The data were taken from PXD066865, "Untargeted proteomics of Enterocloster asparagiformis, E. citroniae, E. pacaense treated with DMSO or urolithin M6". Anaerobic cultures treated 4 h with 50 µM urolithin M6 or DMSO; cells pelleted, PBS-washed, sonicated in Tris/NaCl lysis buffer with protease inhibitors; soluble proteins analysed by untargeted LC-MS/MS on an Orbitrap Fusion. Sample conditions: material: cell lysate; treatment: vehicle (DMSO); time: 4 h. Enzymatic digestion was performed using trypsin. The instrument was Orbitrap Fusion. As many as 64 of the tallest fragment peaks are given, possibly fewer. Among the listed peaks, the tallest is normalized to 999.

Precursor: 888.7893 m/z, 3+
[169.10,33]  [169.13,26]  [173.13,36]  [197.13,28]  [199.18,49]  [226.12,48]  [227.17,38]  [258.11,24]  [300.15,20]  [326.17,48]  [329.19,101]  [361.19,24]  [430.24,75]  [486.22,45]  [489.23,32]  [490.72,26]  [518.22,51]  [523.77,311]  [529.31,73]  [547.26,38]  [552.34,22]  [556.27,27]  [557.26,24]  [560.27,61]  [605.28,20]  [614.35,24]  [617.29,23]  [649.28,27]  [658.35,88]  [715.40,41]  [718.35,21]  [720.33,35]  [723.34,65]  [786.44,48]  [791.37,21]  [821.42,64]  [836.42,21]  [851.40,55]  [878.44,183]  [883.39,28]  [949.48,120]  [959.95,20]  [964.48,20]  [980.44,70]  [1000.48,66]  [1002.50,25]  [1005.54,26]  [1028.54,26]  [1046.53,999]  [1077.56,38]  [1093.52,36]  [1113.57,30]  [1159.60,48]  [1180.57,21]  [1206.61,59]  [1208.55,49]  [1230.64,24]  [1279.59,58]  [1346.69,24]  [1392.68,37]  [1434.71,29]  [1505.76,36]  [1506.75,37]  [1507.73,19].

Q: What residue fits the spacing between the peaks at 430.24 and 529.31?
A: The gap comes to 99.07. The residue that fits is valine (V), residue mass 99.07.

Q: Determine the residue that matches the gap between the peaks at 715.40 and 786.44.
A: The residue mass of alanine (A) is 71.04, which matches the gap of 71.04.

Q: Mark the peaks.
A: 329.19 y3; 430.24 y4; 529.31 y5; 658.35 y6; 821.42 y7; 878.44 y8; 949.48 y9; 1046.53 y10; 523.77 y10^2; 1159.60 y11; 1230.64 y12; 227.17 b2; 552.34 b5; 715.40 b6; 786.44 b7; 1077.56 b9; 1206.61 b10; 1434.71 b12; 1505.76 b13; 199.18 a2; 169.10 internal-PA; 169.13 internal-PV-CO; 197.13 internal-PV; 226.12 internal-PAG; 258.11 internal-QE; 300.15 internal-LDA; 326.17 internal-PVE; 486.22 internal-QELD; 489.23 internal-PVEY; 518.22 internal-PAGYE; 560.27 internal-PVEYA; 617.29 internal-PAGYEV; 723.34 internal-PVEYAY; 1506.75 b13 isotope

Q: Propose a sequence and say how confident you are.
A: LLPVEYAYQELDALPAGYEVTPGR (99%)

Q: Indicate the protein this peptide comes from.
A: Sugar phosphate nucleotidyltransferase (WMQ36_11645, A0ABV1D5H9, Enterocloster hominis), residues 73 to 96.